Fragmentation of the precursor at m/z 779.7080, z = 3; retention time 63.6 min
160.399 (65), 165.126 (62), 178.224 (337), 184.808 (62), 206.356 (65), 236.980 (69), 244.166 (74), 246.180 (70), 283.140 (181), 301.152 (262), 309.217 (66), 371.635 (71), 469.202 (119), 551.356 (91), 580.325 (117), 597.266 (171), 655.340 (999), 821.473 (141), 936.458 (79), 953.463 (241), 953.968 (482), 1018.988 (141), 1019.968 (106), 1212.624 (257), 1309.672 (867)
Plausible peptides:
  ATQMPEGGQGAPPMYQLYK[+114.0429]R (0.90)
Modifications: a diglycine remnant of ubiquitin on K19; Mass error: -0.9 ppm; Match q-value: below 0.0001; Source protein: DNA-dependent protein kinase catalytic subunit (PRKDC, P78527); Position in protein: 945-964; Protein's organism: Homo sapiens; Stretches of unproven order: A1-Q3, P5-A11, P13-Y15, Q16-L17, Y18-R20
Annotation:
160.399 65 unknown
165.126 62 unknown
178.224 337 unknown
184.808 62 unknown
206.356 65 unknown
236.980 69 unknown
244.166 74 unknown
246.180 70 unknown
283.140 181 b3-H2O
301.152 262 b3
309.217 66 unknown
371.635 71 unknown
469.202 119 int. PEGGQ
551.356 91 unknown
580.325 117 y3
597.266 171 unknown
655.340 999 y9++
821.473 141 y5
936.458 79 unknown
953.463 241 y16++
953.968 482 y16++ 13C
1018.988 141 y17++
1019.968 106 unknown
1212.624 257 y8
1309.672 867 y9

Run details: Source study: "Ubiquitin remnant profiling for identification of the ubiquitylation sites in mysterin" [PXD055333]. Biological source: Homo sapiens. The sample: strain: HEK293T; material: cells; extract: K-ε-GG ubiquitin remnant peptide enrichment. Cleaved with trypsin. Instrument used: Orbitrap Fusion Lumos. Fragmentation used: HCD.